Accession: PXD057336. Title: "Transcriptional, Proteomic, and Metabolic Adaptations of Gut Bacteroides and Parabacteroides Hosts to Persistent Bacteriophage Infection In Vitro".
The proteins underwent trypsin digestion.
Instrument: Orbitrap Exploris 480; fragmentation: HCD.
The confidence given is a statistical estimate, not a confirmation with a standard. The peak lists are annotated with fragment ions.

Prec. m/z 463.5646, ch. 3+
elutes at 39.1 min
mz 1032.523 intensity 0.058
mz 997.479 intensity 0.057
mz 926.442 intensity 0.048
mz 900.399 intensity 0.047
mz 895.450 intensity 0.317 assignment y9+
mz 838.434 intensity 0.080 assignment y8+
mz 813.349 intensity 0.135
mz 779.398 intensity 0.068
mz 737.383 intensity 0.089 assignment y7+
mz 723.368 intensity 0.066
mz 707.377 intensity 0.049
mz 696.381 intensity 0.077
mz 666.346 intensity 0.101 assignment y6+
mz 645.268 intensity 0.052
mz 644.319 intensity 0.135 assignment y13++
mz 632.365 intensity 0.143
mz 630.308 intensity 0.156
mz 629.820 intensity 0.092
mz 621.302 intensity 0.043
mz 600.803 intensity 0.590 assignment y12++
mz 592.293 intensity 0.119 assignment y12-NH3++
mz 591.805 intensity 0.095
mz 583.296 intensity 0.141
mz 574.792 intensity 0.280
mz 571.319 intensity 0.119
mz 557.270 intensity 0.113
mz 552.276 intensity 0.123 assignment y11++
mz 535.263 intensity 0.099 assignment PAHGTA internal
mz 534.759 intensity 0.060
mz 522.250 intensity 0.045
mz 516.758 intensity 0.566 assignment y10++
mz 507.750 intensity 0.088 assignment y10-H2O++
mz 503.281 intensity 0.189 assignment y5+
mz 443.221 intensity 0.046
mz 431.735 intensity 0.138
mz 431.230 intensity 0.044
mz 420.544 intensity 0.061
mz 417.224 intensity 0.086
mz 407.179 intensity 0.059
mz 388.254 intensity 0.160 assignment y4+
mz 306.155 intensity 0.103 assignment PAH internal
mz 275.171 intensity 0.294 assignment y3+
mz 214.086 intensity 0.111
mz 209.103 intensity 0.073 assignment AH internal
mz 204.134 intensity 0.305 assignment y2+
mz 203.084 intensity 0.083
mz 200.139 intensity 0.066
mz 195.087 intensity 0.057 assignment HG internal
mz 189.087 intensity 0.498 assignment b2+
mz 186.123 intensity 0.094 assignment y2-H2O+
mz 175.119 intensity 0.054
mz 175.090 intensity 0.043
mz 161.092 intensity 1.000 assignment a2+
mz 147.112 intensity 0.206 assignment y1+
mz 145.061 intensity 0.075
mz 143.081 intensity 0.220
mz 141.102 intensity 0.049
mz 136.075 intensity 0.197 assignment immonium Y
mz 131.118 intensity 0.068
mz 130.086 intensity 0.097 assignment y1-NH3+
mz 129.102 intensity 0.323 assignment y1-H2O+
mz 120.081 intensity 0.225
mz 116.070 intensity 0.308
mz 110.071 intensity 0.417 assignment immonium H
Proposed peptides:
1. TSPAHGTAYDIAGK (99%)
Modifications: none | Molecular formula: C60H93N17O21 | Precursor mass error: -0.9 ppm | Share of listed intensity explained: 63% | Backbone bonds with an ion: 13 of 13 | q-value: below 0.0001 | Precursor neutral mass: 1387.672 Da